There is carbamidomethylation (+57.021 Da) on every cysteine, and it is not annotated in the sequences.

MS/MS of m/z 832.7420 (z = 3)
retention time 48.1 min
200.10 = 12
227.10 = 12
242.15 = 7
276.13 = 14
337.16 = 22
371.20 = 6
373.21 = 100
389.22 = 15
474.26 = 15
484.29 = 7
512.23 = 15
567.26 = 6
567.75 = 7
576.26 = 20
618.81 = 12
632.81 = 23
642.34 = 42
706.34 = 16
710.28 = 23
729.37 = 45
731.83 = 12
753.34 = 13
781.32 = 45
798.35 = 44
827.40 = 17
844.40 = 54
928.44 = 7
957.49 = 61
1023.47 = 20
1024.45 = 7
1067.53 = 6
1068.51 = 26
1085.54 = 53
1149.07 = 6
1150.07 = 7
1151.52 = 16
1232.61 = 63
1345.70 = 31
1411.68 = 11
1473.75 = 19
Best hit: AQHGDSNAK(gg)QLFQLDSPATPEK
Confidence: 0.99
Could also be: none close
Modifications: a diglycine remnant of ubiquitin on K9
Elemental formula: C106H166N32O38
Matched intensity: 87%
Bonds covered: 14 of 21
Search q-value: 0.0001
Source protein: Xanthine dehydrogenase/oxidase (Xdh, Q00519)
Residues: 1286-1307
Species: Mus musculus
Measured neutral mass: 2495.204 Da
Residues the ladder does not order: A1-Q2, G4-N7, P17-A18, P20-K22
Marked peaks: b2 200.10, PE internal 227.10, QL internal 242.15, FQ internal 276.13, b3 337.16, K(gg)Q internal 371.20, y3 373.21, QLF internal 389.22, y4 474.26, K(gg)QL internal 484.29, b9^2+ 512.23, b10-18^2+ 567.26, b10-17^2+ 567.75, b10^2+ 576.26, b11^2+ 632.81, y6 642.34, b12^2+ 706.34, b7 710.28, y7 729.37, b8 781.32, y8 844.40, y9 957.49, b9 1023.47, y10-18 1067.53, y10-17 1068.51, y10 1085.54, y20^2+ 1149.07, b10 1151.52, y11 1232.61, y12 1345.70, b12 1411.68, y13 1473.75

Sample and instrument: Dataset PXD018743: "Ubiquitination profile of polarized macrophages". The sample was sourced from Mus musculus. The sample: material: macrophages; treatment: interleukin-4; extract: K-ε-GG ubiquitin remnant peptide enrichment. The peptides come from proteins digested with trypsin. Instrument: Q Exactive (fragmentation by HCD).